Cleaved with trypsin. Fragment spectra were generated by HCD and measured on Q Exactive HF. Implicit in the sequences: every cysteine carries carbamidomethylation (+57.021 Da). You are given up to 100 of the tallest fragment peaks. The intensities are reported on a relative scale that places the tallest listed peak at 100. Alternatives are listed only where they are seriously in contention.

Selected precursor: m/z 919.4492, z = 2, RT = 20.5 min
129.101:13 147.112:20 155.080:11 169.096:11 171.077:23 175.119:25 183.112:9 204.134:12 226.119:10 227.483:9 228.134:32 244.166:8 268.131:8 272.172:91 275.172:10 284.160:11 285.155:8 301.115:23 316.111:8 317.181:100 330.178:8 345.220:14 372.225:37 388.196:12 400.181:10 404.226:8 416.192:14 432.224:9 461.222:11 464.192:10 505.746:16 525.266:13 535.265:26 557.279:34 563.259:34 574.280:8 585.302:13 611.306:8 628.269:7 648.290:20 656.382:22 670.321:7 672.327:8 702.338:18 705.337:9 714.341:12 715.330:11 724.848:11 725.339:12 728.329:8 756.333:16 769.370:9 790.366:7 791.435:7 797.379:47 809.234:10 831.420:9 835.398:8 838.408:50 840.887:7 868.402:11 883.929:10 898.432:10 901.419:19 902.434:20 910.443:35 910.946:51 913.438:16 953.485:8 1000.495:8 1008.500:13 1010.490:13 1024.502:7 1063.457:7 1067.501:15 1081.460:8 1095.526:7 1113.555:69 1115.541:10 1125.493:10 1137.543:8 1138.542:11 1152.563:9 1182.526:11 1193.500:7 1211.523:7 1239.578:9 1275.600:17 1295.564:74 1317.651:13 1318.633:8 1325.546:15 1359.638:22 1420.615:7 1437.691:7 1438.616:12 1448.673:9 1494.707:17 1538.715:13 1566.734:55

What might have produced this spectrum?
APLEEEGAAAGADRVEPR [firm]

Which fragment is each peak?
169.096 is b2 | 175.119 is y1 | 272.172 is y2 | 316.111 is int(EEG) | 585.302 is y12^2 | 656.382 is y5 | 705.337 is y14-H2O^2 | 714.341 is y14^2 | 835.398 is y16^2 | 868.402 is b9 | 883.929 is y17^2 | 910.443 is p-H2O^2 | 910.946 is p-NH3^2 | 953.485 is y9-NH3 | 1024.502 is y10-NH3 | 1067.501 is b12 | 1152.563 is y12-NH3 | 1182.526 is b13 | 1437.691 is b15 | 1538.715 is y15-H2O | 1566.734 is b16